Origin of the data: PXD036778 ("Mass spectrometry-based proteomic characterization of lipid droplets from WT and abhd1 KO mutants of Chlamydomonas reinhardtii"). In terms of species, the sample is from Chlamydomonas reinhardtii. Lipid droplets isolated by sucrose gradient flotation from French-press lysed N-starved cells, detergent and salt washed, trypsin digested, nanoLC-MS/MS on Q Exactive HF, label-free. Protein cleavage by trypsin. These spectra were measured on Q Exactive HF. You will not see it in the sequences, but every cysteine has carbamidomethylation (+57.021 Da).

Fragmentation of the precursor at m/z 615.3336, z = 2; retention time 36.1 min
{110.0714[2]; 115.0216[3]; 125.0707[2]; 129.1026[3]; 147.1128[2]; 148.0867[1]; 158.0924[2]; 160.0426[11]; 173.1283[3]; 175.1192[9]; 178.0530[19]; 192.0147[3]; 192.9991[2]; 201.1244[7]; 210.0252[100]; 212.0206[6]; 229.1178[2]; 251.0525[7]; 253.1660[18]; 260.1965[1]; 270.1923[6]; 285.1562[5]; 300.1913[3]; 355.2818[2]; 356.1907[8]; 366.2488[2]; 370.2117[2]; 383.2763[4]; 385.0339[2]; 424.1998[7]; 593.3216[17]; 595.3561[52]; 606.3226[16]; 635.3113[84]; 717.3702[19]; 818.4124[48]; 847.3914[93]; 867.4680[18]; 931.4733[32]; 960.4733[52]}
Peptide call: LRLPDGTNTSR (prob. 0.99)
Formula: C50H88N18O18; Precursor mass error: +0.2 ppm; Matched intensity: 54%; Bond coverage: 5 of 10; From protein: UBX domain-containing protein (CHLRE_03g200100v5, A0A2K3DZI1); Taxon: Chlamydomonas reinhardtii; Order not fixed by the main ion series: L1-R2, P4-D5, G6-N8, T9-S10
Ion assignments: 158.0924 [y1-NH3], 175.1192 [y1], 253.1660 [b2-NH3], 270.1923 [b2], 355.2818 [a3], 366.2488 [b3-NH3], 383.2763 [b3], 424.1998 [y8++], 595.3561 [b5], 606.3226 [prec-H2O++], 635.3113 [y6], 847.3914 [y8], 867.4680 [b8], 960.4733 [y9]